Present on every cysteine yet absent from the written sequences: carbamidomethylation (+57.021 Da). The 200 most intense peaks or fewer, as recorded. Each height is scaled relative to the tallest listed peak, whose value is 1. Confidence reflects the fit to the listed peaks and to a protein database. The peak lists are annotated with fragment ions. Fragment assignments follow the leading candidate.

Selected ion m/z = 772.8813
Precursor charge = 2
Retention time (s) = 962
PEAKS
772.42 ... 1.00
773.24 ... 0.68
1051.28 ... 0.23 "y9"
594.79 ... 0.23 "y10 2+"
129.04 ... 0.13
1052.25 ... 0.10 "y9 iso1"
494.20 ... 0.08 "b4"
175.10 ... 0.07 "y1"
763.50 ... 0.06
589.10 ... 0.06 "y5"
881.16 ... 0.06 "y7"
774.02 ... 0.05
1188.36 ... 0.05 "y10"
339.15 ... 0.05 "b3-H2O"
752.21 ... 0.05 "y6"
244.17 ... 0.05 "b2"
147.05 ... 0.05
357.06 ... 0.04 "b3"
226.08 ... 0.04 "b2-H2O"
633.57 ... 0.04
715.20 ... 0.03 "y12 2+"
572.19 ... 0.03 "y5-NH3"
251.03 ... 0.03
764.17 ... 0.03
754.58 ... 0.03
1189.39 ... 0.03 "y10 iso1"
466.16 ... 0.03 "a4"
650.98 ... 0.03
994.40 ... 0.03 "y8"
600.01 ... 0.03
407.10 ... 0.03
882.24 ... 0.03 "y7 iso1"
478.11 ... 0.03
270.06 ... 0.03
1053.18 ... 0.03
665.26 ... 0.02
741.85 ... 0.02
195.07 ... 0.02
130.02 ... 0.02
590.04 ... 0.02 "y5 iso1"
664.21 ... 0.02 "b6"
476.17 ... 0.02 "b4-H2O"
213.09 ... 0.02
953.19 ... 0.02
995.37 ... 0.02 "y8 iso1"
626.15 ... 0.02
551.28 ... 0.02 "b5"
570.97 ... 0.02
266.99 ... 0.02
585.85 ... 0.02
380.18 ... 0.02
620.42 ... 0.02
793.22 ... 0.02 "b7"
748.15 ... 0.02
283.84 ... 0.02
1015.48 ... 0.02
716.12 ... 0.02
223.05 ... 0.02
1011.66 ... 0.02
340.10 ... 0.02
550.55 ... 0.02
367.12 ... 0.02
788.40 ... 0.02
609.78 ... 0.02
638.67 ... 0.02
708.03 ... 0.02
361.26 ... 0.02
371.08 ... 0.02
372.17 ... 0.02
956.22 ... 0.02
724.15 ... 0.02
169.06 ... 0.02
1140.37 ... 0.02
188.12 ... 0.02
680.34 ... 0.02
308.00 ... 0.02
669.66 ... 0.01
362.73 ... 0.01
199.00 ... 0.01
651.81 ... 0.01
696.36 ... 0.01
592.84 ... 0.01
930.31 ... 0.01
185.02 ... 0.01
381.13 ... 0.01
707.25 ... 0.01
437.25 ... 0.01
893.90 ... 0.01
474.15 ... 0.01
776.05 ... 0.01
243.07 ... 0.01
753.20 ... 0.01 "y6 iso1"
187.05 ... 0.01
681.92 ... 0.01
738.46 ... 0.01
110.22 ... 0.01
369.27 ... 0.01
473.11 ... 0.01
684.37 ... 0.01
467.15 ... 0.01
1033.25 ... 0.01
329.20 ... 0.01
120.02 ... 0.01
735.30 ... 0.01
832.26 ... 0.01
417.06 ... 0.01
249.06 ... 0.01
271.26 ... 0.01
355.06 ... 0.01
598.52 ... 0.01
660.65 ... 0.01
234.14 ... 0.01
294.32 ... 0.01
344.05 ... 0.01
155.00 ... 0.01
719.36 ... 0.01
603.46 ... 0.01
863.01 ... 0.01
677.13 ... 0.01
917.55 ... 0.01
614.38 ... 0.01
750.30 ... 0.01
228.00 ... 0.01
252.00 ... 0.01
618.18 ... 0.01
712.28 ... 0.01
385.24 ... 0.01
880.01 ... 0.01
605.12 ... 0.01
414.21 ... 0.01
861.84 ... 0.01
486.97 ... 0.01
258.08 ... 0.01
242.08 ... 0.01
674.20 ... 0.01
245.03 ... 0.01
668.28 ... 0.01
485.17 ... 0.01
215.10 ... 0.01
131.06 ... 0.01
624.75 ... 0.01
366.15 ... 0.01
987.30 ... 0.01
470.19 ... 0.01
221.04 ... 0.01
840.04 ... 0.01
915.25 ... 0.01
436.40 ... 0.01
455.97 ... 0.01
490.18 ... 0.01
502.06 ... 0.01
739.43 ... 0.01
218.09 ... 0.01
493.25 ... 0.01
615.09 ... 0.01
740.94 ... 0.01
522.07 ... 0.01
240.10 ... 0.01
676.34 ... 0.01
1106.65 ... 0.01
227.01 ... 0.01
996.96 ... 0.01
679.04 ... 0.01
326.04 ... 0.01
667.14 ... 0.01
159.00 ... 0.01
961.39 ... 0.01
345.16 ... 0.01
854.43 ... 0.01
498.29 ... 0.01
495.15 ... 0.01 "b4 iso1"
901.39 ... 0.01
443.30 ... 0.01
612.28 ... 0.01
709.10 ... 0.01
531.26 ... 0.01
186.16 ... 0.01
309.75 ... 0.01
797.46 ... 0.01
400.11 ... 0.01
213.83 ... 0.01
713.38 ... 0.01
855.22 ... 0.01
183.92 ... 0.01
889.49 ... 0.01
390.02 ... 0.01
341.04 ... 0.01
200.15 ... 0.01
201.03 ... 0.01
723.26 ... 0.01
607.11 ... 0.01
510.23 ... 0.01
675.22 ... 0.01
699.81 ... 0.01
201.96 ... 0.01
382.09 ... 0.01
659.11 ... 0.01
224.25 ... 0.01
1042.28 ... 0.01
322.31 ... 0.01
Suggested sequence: DKLHGLEYPMGER
Confidence: almost certain
Elemental formula: C67H105N19O21S
Calculated mass: 1543.7453 Da
Mass error: +1.8 ppm
Share of listed intensity explained: 25%
Bond coverage: 9 of 12
Protein: RE70333p (cg1316, Q9VZE4)
Residues: 323-335
Order not shown by the fragments: P9-E12

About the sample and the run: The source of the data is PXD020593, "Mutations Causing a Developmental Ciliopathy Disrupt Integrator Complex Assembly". The study's record names Drosophila melanogaster and Homo sapiens. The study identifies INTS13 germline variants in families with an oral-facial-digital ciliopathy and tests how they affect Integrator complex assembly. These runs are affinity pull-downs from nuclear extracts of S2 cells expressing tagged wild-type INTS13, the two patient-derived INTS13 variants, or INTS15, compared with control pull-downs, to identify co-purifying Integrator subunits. Experimental condition: strain: S2. Enzyme: trypsin. The data come from Orbitrap Fusion. Fragments were measured at unit resolution, so match them within 0.5 m/z.